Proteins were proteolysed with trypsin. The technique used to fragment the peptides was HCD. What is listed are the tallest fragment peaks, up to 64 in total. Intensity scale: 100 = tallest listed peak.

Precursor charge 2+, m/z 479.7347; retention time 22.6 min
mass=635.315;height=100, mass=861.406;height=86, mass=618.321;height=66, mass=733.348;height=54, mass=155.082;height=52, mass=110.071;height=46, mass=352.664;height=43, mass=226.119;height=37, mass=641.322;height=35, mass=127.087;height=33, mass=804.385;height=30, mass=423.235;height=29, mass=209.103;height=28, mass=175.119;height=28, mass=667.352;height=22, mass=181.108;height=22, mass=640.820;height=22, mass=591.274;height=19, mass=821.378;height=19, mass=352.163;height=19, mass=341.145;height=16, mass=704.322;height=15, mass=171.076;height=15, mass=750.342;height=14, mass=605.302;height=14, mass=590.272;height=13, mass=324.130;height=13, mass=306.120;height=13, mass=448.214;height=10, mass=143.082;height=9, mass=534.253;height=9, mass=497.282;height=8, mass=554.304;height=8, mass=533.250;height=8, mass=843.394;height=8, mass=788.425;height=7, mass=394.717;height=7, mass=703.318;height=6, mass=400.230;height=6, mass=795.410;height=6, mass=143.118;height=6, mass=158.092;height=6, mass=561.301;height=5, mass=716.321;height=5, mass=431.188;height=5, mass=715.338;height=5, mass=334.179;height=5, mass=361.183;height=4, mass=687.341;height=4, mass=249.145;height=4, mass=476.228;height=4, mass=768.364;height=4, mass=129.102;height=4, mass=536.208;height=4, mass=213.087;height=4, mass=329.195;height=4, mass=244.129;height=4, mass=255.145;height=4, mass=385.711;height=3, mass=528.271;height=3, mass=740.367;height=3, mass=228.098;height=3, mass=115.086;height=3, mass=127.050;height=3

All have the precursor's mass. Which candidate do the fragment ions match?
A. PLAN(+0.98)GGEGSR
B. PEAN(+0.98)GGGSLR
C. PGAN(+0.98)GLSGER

Pick C, PGAN(+0.98)GLSGER. b and y ions matched to peaks: 3 for A, 2 for B and 11 for C.

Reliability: confident
Matched peaks: {"127.087": "a_2", "155.082": "b_2", "158.092": "y_1-NH3", "175.119": "y_1", "226.119": "b_3", "341.145": "b_4", "361.183": "y_3", "431.188": "y_4-NH3", "448.214": "y_4", "561.301": "y_5", "618.321": "y_6", "715.338": "y_7-H2O", "716.321": "y_7-NH3", "733.348": "y_7", "804.385": "y_8", "843.394": "y_9-H2O", "861.406": "y_9"}